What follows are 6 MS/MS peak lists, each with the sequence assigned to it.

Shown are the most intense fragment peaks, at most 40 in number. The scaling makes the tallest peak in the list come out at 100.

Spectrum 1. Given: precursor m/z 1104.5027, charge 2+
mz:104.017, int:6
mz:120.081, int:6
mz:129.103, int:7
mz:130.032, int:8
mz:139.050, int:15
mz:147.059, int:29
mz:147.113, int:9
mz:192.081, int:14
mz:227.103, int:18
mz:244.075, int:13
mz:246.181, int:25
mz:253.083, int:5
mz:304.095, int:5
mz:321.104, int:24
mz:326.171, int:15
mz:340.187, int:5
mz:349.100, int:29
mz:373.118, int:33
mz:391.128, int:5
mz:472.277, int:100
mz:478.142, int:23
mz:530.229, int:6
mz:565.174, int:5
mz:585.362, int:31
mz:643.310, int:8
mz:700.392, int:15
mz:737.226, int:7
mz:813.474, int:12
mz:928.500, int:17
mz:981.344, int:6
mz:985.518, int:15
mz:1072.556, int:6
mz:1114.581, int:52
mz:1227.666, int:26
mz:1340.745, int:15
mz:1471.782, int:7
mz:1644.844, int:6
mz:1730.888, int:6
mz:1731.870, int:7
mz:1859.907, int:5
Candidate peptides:
1. C[+71.0371]C[+71.0371]ESGDMLIWDIDLPEVK: 0.90
Peak assignments:
mz:104.017, int:6, id:?
mz:120.081, int:6, id:?
mz:129.103, int:7, id:y_1-H2O+
mz:130.032, int:8, id:?
mz:139.050, int:15, id:?
mz:147.059, int:29, id:a_1+
mz:147.113, int:9, id:y_1+
mz:192.081, int:14, id:?
mz:227.103, int:18, id:internal PE
mz:244.075, int:13, id:?
mz:246.181, int:25, id:y_2+
mz:253.083, int:5, id:?
mz:304.095, int:5, id:internal C[+71.0371]E
mz:321.104, int:24, id:a_2+
mz:326.171, int:15, id:internal DLP
mz:340.187, int:5, id:internal LPE
mz:349.100, int:29, id:b_2+
mz:373.118, int:33, id:internal C[+71.0371]ES-H2O
mz:391.128, int:5, id:internal C[+71.0371]ES
mz:472.277, int:100, id:y_4+
mz:478.142, int:23, id:b_3+
mz:530.229, int:6, id:internal WDID
mz:565.174, int:5, id:b_4+
mz:585.362, int:31, id:y_5+
mz:643.310, int:8, id:?
mz:700.392, int:15, id:y_6+
mz:737.226, int:7, id:b_6+
mz:813.474, int:12, id:y_7+
mz:928.500, int:17, id:y_8+
mz:981.344, int:6, id:b_8+
mz:985.518, int:15, id:?
mz:1072.556, int:6, id:?
mz:1114.581, int:52, id:y_9+
mz:1227.666, int:26, id:y_10+
mz:1340.745, int:15, id:y_11+
mz:1471.782, int:7, id:y_12+
mz:1644.844, int:6, id:?
mz:1730.888, int:6, id:y_15+
mz:1731.870, int:7, id:?
mz:1859.907, int:5, id:y_16+

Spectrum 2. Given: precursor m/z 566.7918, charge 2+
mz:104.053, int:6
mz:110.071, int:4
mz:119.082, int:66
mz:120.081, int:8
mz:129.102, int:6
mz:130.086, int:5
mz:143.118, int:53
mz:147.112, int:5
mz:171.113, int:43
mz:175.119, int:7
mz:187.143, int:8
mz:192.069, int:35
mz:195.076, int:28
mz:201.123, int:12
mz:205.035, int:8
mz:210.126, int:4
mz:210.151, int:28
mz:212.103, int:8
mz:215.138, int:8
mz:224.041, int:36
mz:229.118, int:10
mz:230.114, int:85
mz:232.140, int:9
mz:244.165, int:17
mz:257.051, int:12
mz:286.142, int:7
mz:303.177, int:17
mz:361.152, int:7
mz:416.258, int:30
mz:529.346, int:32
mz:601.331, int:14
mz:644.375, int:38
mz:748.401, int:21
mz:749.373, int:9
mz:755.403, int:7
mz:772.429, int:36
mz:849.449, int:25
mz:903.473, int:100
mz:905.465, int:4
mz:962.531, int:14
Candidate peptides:
1. TQMQDIIAGR: 0.99
Chemical formula: C46H81N15O16S
Mass error: -1.4 ppm
Explained intensity: 46%
Order not fixed by the main ion series: T1-Q2
Peak assignments:
mz:104.053, int:6, id:immonium M
mz:110.071, int:4, id:?
mz:119.082, int:66, id:?
mz:120.081, int:8, id:?
mz:129.102, int:6, id:?
mz:130.086, int:5, id:?
mz:143.118, int:53, id:?
mz:147.112, int:5, id:?
mz:171.113, int:43, id:?
mz:175.119, int:7, id:y_1+
mz:187.143, int:8, id:?
mz:192.069, int:35, id:?
mz:195.076, int:28, id:?
mz:201.123, int:12, id:internal DI-CO
mz:205.035, int:8, id:?
mz:210.126, int:4, id:?
mz:210.151, int:28, id:?
mz:212.103, int:8, id:b_2-H2O+
mz:215.138, int:8, id:?
mz:224.041, int:36, id:?
mz:229.118, int:10, id:internal DI
mz:230.114, int:85, id:b_2+
mz:232.140, int:9, id:y_2+
mz:244.165, int:17, id:?
mz:257.051, int:12, id:?
mz:286.142, int:7, id:?
mz:303.177, int:17, id:y_3+
mz:361.152, int:7, id:b_3+
mz:416.258, int:30, id:y_4+
mz:529.346, int:32, id:y_5+
mz:601.331, int:14, id:?
mz:644.375, int:38, id:y_6+
mz:748.401, int:21, id:?
mz:749.373, int:9, id:?
mz:755.403, int:7, id:y_7-NH3+
mz:772.429, int:36, id:y_7+
mz:849.449, int:25, id:?
mz:903.473, int:100, id:y_8+
mz:905.465, int:4, id:?
mz:962.531, int:14, id:?

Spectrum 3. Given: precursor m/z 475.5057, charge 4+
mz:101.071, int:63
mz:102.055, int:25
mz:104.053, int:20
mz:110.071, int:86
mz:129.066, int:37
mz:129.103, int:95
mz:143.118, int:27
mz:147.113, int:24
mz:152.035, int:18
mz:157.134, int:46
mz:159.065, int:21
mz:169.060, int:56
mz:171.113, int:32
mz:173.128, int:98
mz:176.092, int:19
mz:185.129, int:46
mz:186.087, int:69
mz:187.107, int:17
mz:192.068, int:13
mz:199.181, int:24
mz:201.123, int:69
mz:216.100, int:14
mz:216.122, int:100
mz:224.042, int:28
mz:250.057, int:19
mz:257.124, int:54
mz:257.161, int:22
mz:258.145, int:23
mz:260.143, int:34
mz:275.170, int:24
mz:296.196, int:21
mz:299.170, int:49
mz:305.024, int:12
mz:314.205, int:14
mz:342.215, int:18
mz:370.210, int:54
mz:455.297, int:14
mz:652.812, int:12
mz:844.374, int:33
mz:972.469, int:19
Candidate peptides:
1. LGQAIISLMKDESTHQK: 0.90
Chemical formula: C81H139N23O27S
Mass error: +0.3 ppm
Explained intensity: 48%
Order not fixed by the main ion series: L1-G2, I5-M9, D11-H15
Peak assignments:
mz:101.071, int:63, id:immonium Q
mz:102.055, int:25, id:immonium E
mz:104.053, int:20, id:immonium M
mz:110.071, int:86, id:immonium H
mz:129.066, int:37, id:?
mz:129.103, int:95, id:y_1-H2O+
mz:143.118, int:27, id:a_2+
mz:147.113, int:24, id:y_1+
mz:152.035, int:18, id:?
mz:157.134, int:46, id:?
mz:159.065, int:21, id:?
mz:169.060, int:56, id:?
mz:171.113, int:32, id:b_2+
mz:173.128, int:98, id:?
mz:176.092, int:19, id:?
mz:185.129, int:46, id:?
mz:186.087, int:69, id:?
mz:187.107, int:17, id:?
mz:192.068, int:13, id:?
mz:199.181, int:24, id:?
mz:201.123, int:69, id:?
mz:216.100, int:14, id:?
mz:216.122, int:100, id:?
mz:224.042, int:28, id:?
mz:250.057, int:19, id:?
mz:257.124, int:54, id:internal GQA
mz:257.161, int:22, id:y_2-H2O+
mz:258.145, int:23, id:y_2-NH3+
mz:260.143, int:34, id:?
mz:275.170, int:24, id:y_2+
mz:296.196, int:21, id:internal IIS-H2O
mz:299.170, int:49, id:b_3+
mz:305.024, int:12, id:?
mz:314.205, int:14, id:internal IIS
mz:342.215, int:18, id:a_4+
mz:370.210, int:54, id:b_4+
mz:455.297, int:14, id:?
mz:652.812, int:12, id:?
mz:844.374, int:33, id:y_7+
mz:972.469, int:19, id:y_8+

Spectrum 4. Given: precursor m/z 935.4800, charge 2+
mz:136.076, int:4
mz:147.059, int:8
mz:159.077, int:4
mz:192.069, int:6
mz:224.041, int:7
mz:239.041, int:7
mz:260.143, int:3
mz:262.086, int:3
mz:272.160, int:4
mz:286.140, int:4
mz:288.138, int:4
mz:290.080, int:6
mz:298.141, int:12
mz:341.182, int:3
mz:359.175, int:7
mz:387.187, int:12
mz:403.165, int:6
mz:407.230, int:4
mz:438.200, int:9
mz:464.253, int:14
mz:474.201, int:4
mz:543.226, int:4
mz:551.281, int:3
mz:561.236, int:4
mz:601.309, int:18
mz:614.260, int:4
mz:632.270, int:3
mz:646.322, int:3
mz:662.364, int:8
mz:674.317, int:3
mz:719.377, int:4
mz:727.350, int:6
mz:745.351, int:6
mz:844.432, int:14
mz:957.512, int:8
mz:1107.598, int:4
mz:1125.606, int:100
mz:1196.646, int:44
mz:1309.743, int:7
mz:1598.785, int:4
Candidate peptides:
1. TGIDC[+71.0371]LAPALGSVHGPYK: 0.90
Peak assignments:
mz:136.076, int:4, id:immonium Y
mz:147.059, int:8, id:?
mz:159.077, int:4, id:b_2+
mz:192.069, int:6, id:?
mz:224.041, int:7, id:?
mz:239.041, int:7, id:?
mz:260.143, int:3, id:internal C[+71.0371]L-CO
mz:262.086, int:3, id:internal DC[+71.0371]-CO
mz:272.160, int:4, id:b_3+
mz:286.140, int:4, id:internal GID
mz:288.138, int:4, id:internal C[+71.0371]L
mz:290.080, int:6, id:internal DC[+71.0371]
mz:298.141, int:12, id:?
mz:341.182, int:3, id:?
mz:359.175, int:7, id:internal C[+71.0371]LA
mz:387.187, int:12, id:b_4+
mz:403.165, int:6, id:internal IDC[+71.0371]
mz:407.230, int:4, id:y_3+
mz:438.200, int:9, id:?
mz:464.253, int:14, id:y_4+
mz:474.201, int:4, id:internal DC[+71.0371]LA
mz:543.226, int:4, id:b_5-H2O+
mz:551.281, int:3, id:?
mz:561.236, int:4, id:b_5+
mz:601.309, int:18, id:y_5+
mz:614.260, int:4, id:?
mz:632.270, int:3, id:?
mz:646.322, int:3, id:a_6+
mz:662.364, int:8, id:?
mz:674.317, int:3, id:b_6+
mz:719.377, int:4, id:?
mz:727.350, int:6, id:b_7-H2O+
mz:745.351, int:6, id:b_7+
mz:844.432, int:14, id:y_8+
mz:957.512, int:8, id:y_9+
mz:1107.598, int:4, id:y_11-H2O+
mz:1125.606, int:100, id:y_11+
mz:1196.646, int:44, id:y_12+
mz:1309.743, int:7, id:y_13+
mz:1598.785, int:4, id:y_15+

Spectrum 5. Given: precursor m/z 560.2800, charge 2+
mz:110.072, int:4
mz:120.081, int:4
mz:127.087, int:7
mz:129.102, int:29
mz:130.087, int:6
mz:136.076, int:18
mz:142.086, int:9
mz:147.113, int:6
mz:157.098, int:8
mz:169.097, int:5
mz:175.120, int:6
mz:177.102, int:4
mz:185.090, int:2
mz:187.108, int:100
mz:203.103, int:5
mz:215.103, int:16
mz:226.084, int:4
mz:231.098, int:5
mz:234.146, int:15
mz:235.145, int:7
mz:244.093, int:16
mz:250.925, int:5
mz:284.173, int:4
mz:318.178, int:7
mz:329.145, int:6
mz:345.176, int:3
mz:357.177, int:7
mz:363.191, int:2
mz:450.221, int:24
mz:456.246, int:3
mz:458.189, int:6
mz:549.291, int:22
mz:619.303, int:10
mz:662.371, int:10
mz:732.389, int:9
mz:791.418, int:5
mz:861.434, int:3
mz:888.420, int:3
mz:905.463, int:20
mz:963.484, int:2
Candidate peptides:
1. DVNELVSESK: 0.99
Chemical formula: C46H78N12O20
Mass error: -0.1 ppm
Explained intensity: 71%
Order not fixed by the main ion series: D1-V2
Peak assignments:
mz:110.072, int:4, id:?
mz:120.081, int:4, id:?
mz:127.087, int:7, id:?
mz:129.102, int:29, id:y_1-H2O+
mz:130.087, int:6, id:y_1-NH3+
mz:136.076, int:18, id:?
mz:142.086, int:9, id:?
mz:147.113, int:6, id:y_1+
mz:157.098, int:8, id:?
mz:169.097, int:5, id:?
mz:175.120, int:6, id:?
mz:177.102, int:4, id:?
mz:185.090, int:2, id:?
mz:187.108, int:100, id:a_2+
mz:203.103, int:5, id:?
mz:215.103, int:16, id:b_2+
mz:226.084, int:4, id:internal NE-H2O
mz:231.098, int:5, id:?
mz:234.146, int:15, id:y_2+
mz:235.145, int:7, id:?
mz:244.093, int:16, id:internal NE
mz:250.925, int:5, id:?
mz:284.173, int:4, id:?
mz:318.178, int:7, id:?
mz:329.145, int:6, id:b_3+
mz:345.176, int:3, id:y_3-H2O+
mz:357.177, int:7, id:internal NEL
mz:363.191, int:2, id:y_3+
mz:450.221, int:24, id:y_4+
mz:456.246, int:3, id:internal VNEL
mz:458.189, int:6, id:b_4+
mz:549.291, int:22, id:y_5+
mz:619.303, int:10, id:?
mz:662.371, int:10, id:y_6+
mz:732.389, int:9, id:?
mz:791.418, int:5, id:y_7+
mz:861.434, int:3, id:?
mz:888.420, int:3, id:y_8-NH3+
mz:905.463, int:20, id:y_8+
mz:963.484, int:2, id:?

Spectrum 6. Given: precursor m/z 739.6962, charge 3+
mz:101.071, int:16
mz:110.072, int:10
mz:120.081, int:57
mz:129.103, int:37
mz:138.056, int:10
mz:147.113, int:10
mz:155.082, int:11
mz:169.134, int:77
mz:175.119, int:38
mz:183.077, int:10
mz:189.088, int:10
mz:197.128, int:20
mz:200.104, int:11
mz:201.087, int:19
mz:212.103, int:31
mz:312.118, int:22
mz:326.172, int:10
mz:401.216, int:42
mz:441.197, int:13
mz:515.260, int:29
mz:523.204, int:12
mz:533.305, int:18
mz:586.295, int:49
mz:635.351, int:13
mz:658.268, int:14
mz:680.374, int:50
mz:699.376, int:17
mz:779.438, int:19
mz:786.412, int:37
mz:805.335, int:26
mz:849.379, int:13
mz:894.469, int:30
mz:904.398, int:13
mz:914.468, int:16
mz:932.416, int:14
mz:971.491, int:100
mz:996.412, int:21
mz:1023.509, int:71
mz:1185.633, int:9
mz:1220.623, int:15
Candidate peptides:
1. QAEAEEFVQTLGQSLANPER: 0.99
Chemical formula: C94H149N27O35
Mass error: -1.9 ppm
Explained intensity: 54%
Order not fixed by the main ion series: Q1-A2, E3-E6, T10-L11, P18-E19
Peak assignments:
mz:101.071, int:16, id:a_1+
mz:110.072, int:10, id:?
mz:120.081, int:57, id:immonium F
mz:129.103, int:37, id:?
mz:138.056, int:10, id:?
mz:147.113, int:10, id:?
mz:155.082, int:11, id:?
mz:169.134, int:77, id:?
mz:175.119, int:38, id:y_1+
mz:183.077, int:10, id:b_2-NH3+
mz:189.088, int:10, id:?
mz:197.128, int:20, id:?
mz:200.104, int:11, id:b_2+
mz:201.087, int:19, id:internal AE
mz:212.103, int:31, id:internal NP
mz:312.118, int:22, id:b_3-NH3+
mz:326.172, int:10, id:?
mz:401.216, int:42, id:y_3+
mz:441.197, int:13, id:?
mz:515.260, int:29, id:y_4+
mz:523.204, int:12, id:?
mz:533.305, int:18, id:?
mz:586.295, int:49, id:y_5+
mz:635.351, int:13, id:?
mz:658.268, int:14, id:b_6+
mz:680.374, int:50, id:?
mz:699.376, int:17, id:y_6+
mz:779.438, int:19, id:?
mz:786.412, int:37, id:y_7+
mz:805.335, int:26, id:b_7+
mz:849.379, int:13, id:?
mz:894.469, int:30, id:?
mz:904.398, int:13, id:b_8+
mz:914.468, int:16, id:y_8+
mz:932.416, int:14, id:?
mz:971.491, int:100, id:y_9+
mz:996.412, int:21, id:?
mz:1023.509, int:71, id:?
mz:1185.633, int:9, id:y_11+
mz:1220.623, int:15, id:?

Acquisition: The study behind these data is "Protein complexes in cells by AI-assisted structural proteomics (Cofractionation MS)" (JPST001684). The material is from Bacillus subtilis subsp. subtilis str. 168. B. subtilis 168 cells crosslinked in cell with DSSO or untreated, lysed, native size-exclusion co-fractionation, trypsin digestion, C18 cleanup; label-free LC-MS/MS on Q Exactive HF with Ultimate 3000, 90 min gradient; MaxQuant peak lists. Digestion was done with trypsin.